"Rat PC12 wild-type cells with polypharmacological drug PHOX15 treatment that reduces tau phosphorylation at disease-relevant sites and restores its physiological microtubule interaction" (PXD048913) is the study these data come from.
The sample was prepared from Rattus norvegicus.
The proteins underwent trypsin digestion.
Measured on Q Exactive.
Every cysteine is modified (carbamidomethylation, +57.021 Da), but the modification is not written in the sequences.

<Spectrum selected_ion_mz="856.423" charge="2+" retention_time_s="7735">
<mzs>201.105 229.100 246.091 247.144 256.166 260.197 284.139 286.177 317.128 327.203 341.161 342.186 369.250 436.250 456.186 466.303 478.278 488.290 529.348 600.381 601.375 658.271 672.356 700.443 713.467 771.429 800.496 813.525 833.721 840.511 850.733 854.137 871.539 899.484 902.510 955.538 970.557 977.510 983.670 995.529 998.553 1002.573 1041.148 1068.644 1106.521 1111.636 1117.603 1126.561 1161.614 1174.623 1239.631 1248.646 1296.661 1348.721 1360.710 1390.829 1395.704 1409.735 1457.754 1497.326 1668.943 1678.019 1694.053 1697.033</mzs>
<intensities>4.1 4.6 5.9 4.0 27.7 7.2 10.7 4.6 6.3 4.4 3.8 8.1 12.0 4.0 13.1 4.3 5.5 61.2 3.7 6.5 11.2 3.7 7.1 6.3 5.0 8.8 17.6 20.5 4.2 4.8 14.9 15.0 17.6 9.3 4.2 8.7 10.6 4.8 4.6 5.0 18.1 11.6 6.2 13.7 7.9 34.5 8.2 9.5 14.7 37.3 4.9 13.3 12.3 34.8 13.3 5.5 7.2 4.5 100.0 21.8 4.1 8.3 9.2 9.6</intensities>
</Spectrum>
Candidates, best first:
1) MNAFSGAMMLQLLER	very likely
Modifications: none
Cleavages seen: 5 of 14
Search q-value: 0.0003
From protein: Ethylmalonyl-CoA decarboxylase (Echdc1, Q6AYG5)
Position in protein: 67-81
Neutral mass: 1710.831 Da
Fragment ions: y_7 at 902.510, y_10 at 1161.614, y_11 at 1248.646, y_12 at 1395.704, b_2 at 246.091, b_3 at 317.128